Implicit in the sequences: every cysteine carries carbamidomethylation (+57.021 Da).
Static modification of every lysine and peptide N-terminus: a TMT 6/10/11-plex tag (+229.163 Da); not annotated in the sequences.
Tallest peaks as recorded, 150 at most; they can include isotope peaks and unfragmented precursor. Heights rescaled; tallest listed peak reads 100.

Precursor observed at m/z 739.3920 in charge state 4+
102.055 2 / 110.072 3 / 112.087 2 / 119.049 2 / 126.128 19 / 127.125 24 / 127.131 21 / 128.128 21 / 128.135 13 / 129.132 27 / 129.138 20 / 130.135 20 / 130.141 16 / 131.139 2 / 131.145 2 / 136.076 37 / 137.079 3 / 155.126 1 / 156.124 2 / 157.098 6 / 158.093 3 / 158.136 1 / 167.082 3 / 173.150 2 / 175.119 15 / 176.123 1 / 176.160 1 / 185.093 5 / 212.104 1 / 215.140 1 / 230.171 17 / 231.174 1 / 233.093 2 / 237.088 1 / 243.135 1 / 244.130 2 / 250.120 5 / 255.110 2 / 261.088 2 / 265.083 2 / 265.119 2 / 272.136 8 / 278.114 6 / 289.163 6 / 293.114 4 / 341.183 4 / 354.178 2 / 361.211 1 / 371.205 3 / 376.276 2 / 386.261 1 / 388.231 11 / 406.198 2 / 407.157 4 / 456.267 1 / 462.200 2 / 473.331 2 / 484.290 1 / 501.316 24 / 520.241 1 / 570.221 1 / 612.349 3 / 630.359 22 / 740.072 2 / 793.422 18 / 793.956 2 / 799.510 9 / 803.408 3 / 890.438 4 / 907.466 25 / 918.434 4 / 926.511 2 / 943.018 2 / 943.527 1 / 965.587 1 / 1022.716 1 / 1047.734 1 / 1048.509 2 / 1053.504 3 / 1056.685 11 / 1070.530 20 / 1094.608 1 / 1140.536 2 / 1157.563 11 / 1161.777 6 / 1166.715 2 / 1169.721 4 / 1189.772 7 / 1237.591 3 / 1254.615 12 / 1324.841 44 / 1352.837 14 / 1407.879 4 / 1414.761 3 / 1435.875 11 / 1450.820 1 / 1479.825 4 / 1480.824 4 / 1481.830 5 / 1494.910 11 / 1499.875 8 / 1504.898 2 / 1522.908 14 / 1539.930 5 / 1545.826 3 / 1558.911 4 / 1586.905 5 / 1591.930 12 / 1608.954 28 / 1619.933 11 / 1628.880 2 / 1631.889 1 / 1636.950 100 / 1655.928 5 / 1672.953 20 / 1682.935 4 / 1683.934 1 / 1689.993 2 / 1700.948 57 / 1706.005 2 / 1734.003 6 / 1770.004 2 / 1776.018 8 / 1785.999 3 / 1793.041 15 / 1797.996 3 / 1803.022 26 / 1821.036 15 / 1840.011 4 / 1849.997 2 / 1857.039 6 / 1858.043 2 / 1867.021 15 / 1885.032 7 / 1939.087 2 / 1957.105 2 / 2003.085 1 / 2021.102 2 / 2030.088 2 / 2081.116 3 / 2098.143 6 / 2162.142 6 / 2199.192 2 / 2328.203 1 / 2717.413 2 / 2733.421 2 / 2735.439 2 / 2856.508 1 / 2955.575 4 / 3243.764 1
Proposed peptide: MKKNYM[Oxidation]SNPSYNYEIVNR
Conf.: 99%
PTMs: oxidation on M6; Calculated monoisotopic mass: 2953.5399 Da; Intensity explained: 76%; Neutral mass: 2953.539 Da; Residues the ladder does not order: K2-N4
Fragment annotation: y1+ +R at 175.119, y2+ +N at 289.163, y3+ +V at 388.231, y4+ +I at 501.316, y5+ +E at 630.359, y6+ +Y at 793.422, y7+ +N at 907.466, y8+ +Y at 1070.530, y9+ +S at 1157.563, y10+ +P at 1254.615, b1+ +M at 361.211, b4+ +KKN at 1189.772, b5+ +Y at 1352.837, b6+ +M[Oxidation] at 1499.875, b7+ +S at 1586.905, b7++ at 793.956, b8+ +N at 1700.948, b9+ +P at 1797.996, b10+ +S at 1885.032, b10++ at 943.018, b12+ +YN at 2162.142, y1-NH3+ at 158.093, y2-NH3+ at 272.136, y3-NH3+ at 371.205, y4-NH3+ at 484.290, y5-H2O+ at 612.349, y7-NH3+ at 890.438, y8-NH3+ at 1053.504, y9-NH3+ at 1140.536, y10-NH3+ at 1237.591, b6-CH4SO+ at 1435.875, b7-CH4SO+ at 1522.908, b8-CH4SO+ at 1636.950, b8-H2O+ at 1682.935, b9-CH4SO+ at 1734.003, b10-CH4SO+ at 1821.036, b10-H2O+ at 1867.021, b11-H2O+ at 2030.088, b12-CH4SO+ at 2098.143, a3+ at 1047.734, a4+ at 1161.777, a5+ at 1324.841, a7+ at 1558.911, a8+ at 1672.953, a9+ at 1770.004, a10+ at 1857.039, int. PS-CO at 157.098, int. PS-H2O at 167.082, int. PS at 185.093, int. NP at 212.104, int. EI-CO at 215.140, int. EI at 243.135, int. NY-CO at 250.120, int. YE-CO at 265.119, int. NY at 278.114, int. YE at 293.114, int. YEI at 406.198, int. NYE at 407.157, int. NPSY at 462.200, int. NYEI at 520.241, int. YNYE at 570.221, imm. E at 102.055, imm. R-NH3 at 112.087, imm. Y at 136.076, intact tag at 230.171, reporter at 126.128, reporter at 127.125, reporter at 127.131, reporter at 128.128, reporter at 128.135, reporter at 129.132, reporter at 129.138, reporter at 130.135, reporter at 130.141, reporter at 131.139, reporter at 131.145, imm. Y isotope at 137.079, y1+ isotope at 176.123, intact tag isotope at 231.174, b10++ isotope at 943.527, b8-H2O+ isotope at 1683.934, a10+ isotope at 1858.043

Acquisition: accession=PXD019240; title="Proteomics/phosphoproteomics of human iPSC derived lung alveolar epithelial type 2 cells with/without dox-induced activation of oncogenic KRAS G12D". Taxon: Homo sapiens. Conditions of this sample: strain: iPSC line with NKX2-1 GFP and SFTPC tdTomato reporters; material: iPSC-derived alveolar epithelial type 2 cells; genotype: doxycycline-inducible KRAS G12D in AAVS1; extract: whole proteome; tmt mix: doxycycline vs vehicle. The digestion used trypsin. These spectra were measured on Q Exactive HF-X. Fragment m/z values are singly charged equivalents where a charge could be assigned, and as recorded otherwise.